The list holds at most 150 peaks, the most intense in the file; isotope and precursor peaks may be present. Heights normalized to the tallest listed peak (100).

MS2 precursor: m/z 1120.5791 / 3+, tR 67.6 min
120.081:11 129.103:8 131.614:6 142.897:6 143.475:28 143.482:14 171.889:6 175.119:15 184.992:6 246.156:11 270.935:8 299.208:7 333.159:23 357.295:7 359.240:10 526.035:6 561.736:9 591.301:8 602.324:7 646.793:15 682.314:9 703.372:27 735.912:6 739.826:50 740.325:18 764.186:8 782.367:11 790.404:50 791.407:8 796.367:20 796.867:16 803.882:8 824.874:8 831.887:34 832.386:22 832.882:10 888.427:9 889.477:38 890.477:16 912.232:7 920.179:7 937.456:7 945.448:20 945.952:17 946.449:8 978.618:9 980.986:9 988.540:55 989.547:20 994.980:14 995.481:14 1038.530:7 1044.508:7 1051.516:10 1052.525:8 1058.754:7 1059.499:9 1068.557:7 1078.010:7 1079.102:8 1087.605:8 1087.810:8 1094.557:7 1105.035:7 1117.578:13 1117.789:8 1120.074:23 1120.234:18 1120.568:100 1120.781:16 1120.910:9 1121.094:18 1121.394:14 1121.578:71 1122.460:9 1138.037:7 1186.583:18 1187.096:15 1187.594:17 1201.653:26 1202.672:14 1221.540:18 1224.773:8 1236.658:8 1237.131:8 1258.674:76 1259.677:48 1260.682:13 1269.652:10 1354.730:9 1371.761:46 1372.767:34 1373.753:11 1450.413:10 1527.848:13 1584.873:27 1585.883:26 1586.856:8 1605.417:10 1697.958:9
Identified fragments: 1120.57 -> parent+++; 1258.67 -> y12+; 988.54 -> y9+; 739.83 -> b13++; 790.40 -> y7+; 1259.68 -> y12+ 13C; 1371.76 -> y13+; 889.48 -> y8+; 831.89 -> b15++; 1372.77 -> y13+ 13C; 1584.87 -> y16+; 703.37 -> y6+; 1585.88 -> y16+ 13C; 1201.65 -> y11+; 333.16 -> b2+; 832.39 -> b15++ 13C; 945.45 -> b18++; 796.37 -> b14++; 989.55 -> y9+ 13C; 1221.54 -> b10+; 740.33 -> b13++ 13C; 1186.58 -> b23++; 945.95 -> b18++ 13C; 796.87 -> b14++ 13C; 890.48 -> y8+ 13C; 646.79 -> b11++; 175.12 -> y1+; 994.98 -> b19++; 995.48 -> b19++ 13C; 1260.68 -> y12+ 13C2; 1527.85 -> y15+; 246.16 -> y2+; 120.08 -> Imm-F; 832.88 -> b15++ 13C2; 359.24 -> y3+; 1051.52 -> b20++; 1122.46 -> b9+; 1697.96 -> y17+; 682.31 -> b12++; 888.43 -> b16++; 1120.91 -> parent+++ 13C; 1354.73 -> y13-NH3+; 561.74 -> b9++; 946.45 -> b18++ 13C2; 1087.61 -> y10+; 791.41 -> y7+ 13C; 602.32 -> y5+; 735.91 -> y14++
What it could be:
  M[+15.9949]K[+57.0215]PGC[+57.0215]EQFAVAADIALGGVLGNVVVSTQDIAR | 65%
  [+57.0215]-M[+15.9949]KPGC[+57.0215]EQFAVAADIALGGVLGNVVVSTQDIAR | 5%
The fragments leave the site open.
Neutral mass: 3358.715 Da

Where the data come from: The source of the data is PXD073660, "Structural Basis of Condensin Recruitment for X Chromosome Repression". Organism of origin: Caenorhabditis elegans. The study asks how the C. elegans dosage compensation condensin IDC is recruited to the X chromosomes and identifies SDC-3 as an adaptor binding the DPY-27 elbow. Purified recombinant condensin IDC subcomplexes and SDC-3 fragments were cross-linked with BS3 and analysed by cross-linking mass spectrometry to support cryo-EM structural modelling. The sample: treatment: BS3 cross-linking; dose: 0.5 mM BS3; extract: in-gel trypsin digest of cross-linked bands. The digestion used trypsin. The instrument used was Orbitrap Ascend.